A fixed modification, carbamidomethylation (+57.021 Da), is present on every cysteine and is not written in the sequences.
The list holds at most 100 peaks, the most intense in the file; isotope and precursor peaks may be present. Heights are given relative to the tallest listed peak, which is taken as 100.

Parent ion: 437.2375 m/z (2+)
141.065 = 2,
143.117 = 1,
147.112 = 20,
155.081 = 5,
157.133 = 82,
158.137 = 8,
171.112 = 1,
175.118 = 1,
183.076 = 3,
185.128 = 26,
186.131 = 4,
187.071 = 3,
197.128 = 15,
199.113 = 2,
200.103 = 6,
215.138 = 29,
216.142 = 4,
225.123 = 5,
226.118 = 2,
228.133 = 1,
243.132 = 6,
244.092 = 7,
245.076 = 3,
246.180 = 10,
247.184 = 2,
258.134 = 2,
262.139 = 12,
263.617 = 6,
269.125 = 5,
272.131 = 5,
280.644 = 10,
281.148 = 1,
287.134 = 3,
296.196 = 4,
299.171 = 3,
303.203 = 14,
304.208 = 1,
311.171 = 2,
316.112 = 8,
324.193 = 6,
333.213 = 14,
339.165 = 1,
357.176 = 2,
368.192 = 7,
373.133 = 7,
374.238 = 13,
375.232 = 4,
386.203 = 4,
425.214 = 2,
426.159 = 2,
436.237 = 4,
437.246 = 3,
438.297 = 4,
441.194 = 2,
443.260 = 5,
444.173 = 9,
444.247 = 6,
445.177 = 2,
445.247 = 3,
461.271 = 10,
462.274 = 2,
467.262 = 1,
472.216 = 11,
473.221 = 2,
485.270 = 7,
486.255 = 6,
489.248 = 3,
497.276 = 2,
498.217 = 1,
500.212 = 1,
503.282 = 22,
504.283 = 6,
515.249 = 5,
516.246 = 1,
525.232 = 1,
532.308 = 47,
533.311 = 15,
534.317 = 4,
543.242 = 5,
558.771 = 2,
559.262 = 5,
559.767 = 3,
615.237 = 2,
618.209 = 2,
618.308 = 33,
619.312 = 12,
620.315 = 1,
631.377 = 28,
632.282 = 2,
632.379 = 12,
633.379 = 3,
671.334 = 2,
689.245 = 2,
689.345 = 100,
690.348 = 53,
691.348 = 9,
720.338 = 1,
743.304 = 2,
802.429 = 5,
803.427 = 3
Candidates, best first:
- ALADEAGVK 0.99
Modified residues: none
Molecular formula: C37H64N10O14
Theoretical neutral mass: 872.4603 Da
Bond coverage: 8 of 8
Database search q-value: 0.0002
Species: Bdellovibrio bacteriovorus
Order taken from the database: none
Fragment ions: {"147.112": "y1+", "157.133": "a2+", "158.137": "a2+ M+1", "185.128": "b2+", "186.131": "b2+ M+1", "187.071": "internal-AD", "228.133": "internal-AGV", "245.076": "internal-DE", "246.180": "y2+", "247.184": "y2+ M+1", "303.203": "y3+", "304.208": "y3+ M+1", "316.112": "internal-ADE", "357.176": "internal-EAGV", "373.133": "internal-DEAG", "374.238": "y4+", "485.270": "y5-H2O+", "486.255": "y5-NH3+", "503.282": "y5+", "504.283": "y5+ M+1", "618.308": "y6+", "619.312": "y6+ M+1", "620.315": "y6+ M+2", "671.334": "y7-H2O+", "689.345": "y7+", "690.348": "y7+ M+1", "691.348": "y7+ M+2", "802.429": "y8+", "803.427": "y8+ M+1"}

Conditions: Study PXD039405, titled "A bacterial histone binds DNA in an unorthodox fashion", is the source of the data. The sample: organism: Bdellovibrio bacteriovorus; material: cells; extract: whole cell extract; method: Q Exactive, HCD, 120 min gradient. Proteolytic enzyme: trypsin. Fragmentation mode: HCD.